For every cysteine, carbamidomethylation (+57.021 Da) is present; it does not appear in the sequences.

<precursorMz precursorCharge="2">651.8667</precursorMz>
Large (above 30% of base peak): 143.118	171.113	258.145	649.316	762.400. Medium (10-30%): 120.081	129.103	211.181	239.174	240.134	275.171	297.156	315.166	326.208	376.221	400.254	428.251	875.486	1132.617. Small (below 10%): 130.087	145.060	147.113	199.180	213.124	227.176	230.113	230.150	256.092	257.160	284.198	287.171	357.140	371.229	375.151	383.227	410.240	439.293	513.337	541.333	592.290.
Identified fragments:
* 129.10 = y1-H2O
* 130.09 = y1-NH3
* 143.12 = a2
* 145.06 = SG internal
* 147.11 = y1
* 171.11 = b2
* 199.18 = LL-CO internal
* 227.18 = LL internal
* 230.11 = TQ internal
* 230.15 = a3
* 240.13 = b3-H2O
* 257.16 = y2-H2O
* 258.15 = b3
* 275.17 = y2
* 284.20 = GLL internal
* 287.17 = a4
* 297.16 = b4-H2O
* 315.17 = b4
* 371.23 = ISGL internal
* 375.15 = GSET internal
* 376.22 = y3
* 400.25 = a5
* 410.24 = b5-H2O
* 428.25 = b5
* 513.34 = a6
* 541.33 = b6
* 592.29 = y5
* 649.32 = y6
* 762.40 = y7
* 875.49 = y8
* 1132.62 = y11
Interpretation: GISGLLLGSETQK
Certainty: 70%
Competing matches: GLSGLLLGSETQK [30%]
Mass alone cannot separate the I and L versions.

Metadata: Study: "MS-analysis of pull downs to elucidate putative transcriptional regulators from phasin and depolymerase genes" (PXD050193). Organism: Cupriavidus necator H16. Conditions of this sample: strain: Re2058/pCB113 (derived from H16); material: promoter pull-down eluate from crude protein extract; medium: mineral salts medium with canola oil and urea; treatment: promoter DNA pull-down. enzyme=trypsin. Instrument = Q Exactive HF. Fragments with a clear isotope pattern were recalculated as singly charged ions.